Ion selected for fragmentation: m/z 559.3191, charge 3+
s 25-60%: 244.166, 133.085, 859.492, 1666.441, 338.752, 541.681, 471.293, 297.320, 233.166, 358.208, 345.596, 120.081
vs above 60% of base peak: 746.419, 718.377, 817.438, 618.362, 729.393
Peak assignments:
ion	m/z
y2 +PK	244.166
y3 +N	358.208
y4 +I	471.293
y5 +F	618.362
y6 +Q	746.419
b6	718.377
b7 +V	817.438
y6-NH3	729.393
a2	233.166
immonium F	120.081
Top candidate: IFKDDVVIQFINPK (0.99)
Modified residues: none
Theoretical neutral mass: 1674.9345 Da
Backbone bonds with an ion: 7 of 13
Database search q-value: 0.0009
Precursor neutral mass: 1674.935 Da
Cleavage: one end was not made by the enzyme
Order taken from the database: I1-V6, P13-K14

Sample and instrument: Species sampled: Arabidopsis thaliana. Proteins were subjected to digestion with trypsin. MS instrument: LTQ Orbitrap.